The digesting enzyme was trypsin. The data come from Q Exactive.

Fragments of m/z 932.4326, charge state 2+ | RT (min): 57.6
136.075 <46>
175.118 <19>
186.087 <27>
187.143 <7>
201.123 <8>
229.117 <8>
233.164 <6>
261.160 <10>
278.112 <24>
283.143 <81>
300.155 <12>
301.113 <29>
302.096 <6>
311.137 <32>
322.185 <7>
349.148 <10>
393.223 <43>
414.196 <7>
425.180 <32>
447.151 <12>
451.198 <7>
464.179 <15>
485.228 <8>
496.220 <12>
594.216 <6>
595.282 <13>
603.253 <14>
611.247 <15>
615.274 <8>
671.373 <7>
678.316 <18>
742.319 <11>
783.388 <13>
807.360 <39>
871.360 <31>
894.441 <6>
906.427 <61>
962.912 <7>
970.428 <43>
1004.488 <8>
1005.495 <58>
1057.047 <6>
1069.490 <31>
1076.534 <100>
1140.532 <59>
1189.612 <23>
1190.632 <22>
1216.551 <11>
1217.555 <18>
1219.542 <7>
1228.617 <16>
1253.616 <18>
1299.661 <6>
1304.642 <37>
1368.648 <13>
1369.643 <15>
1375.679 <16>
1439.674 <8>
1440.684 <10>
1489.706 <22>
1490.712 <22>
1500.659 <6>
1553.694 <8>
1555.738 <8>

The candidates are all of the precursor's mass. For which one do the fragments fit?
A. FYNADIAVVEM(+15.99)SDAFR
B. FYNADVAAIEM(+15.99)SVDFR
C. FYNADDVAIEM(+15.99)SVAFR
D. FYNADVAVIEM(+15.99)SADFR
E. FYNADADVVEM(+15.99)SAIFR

It's A: FYNADIAVVEM(+15.99)SDAFR.

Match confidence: 99%
Identified fragments: 136.08 = immonium Y, 175.12 = y1, 186.09 = int. NA, 201.12 = int. DI-CO, 229.12 = int. DI, 278.11 = int. YN, 283.14 = a2, 300.16 = int. ADI, 301.11 = int. NAD, 311.14 = b2, 322.19 = y2, 349.15 = int. YNA, 393.22 = y3, 414.20 = int. NADI, 425.18 = b3, 464.18 = int. YNAD, 496.22 = b4, 594.22 = b5-NH3, 595.28 = y5, 611.25 = b5, 678.32 = y6-CH4SO, 742.32 = y6, 807.36 = y7-CH4SO, 871.36 = y7, 894.44 = b8, 906.43 = y8-CH4SO, 970.43 = y8, 1005.50 = y9-CH4SO, 1069.49 = y9, 1076.53 = y10-CH4SO, 1140.53 = y10, 1189.61 = y11-CH4SO, 1253.62 = y11, 1304.64 = y12-CH4SO, 1368.65 = y12, 1369.64 = y12 iso1, 1375.68 = y13-CH4SO, 1439.67 = y13, 1440.68 = y13 iso1